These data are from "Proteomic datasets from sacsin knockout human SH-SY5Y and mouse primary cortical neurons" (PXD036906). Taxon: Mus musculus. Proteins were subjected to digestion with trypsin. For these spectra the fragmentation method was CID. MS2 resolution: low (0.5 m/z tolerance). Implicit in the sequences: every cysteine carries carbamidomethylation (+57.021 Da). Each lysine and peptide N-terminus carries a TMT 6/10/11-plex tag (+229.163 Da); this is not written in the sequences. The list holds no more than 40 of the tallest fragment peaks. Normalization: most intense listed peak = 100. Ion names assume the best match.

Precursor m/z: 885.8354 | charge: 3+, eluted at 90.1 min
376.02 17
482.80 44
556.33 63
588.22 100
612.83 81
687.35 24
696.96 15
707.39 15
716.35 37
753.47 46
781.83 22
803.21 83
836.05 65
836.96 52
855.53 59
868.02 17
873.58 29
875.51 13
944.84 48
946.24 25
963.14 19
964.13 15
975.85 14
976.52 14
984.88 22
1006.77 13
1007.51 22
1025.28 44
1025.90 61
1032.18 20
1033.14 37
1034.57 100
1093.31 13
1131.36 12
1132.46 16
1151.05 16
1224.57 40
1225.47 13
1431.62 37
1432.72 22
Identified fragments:
376.02,y1
588.22,y3
687.35,y4
1431.62,y12
716.35,y12^2
482.80,b7^2
556.33,b8^2
1224.57,b9
612.83,b9^2
696.96,b11^2
753.47,b12^2
781.83,b13^2
855.53,b14^2
984.88,b17^2
1034.57,b18^2
1132.46,y9-H2O
707.39,y12-H2O^2
975.85,b17-H2O^2
1225.47,b9+i
1432.72,y12+i
Assignment: VVLNDGHFIPALGFGTTVPDK
Assignment confidence: 99%
Formula: C118[13C]8H197N27[15N]2O33
Monoisotopic mass: 2654.4838 Da
Cleavages seen: 10 of 20
Source protein: 3-alpha-hydroxysteroid dehydrogenase type 1 (Akr1c14, Q91WT7)
Position in protein: 8-28
Taxon: Mus musculus
Measured neutral mass: 2654.484 Da
Residues whose order the peaks leave open: V1-H7, P10-A11, G15-T17, P19-D20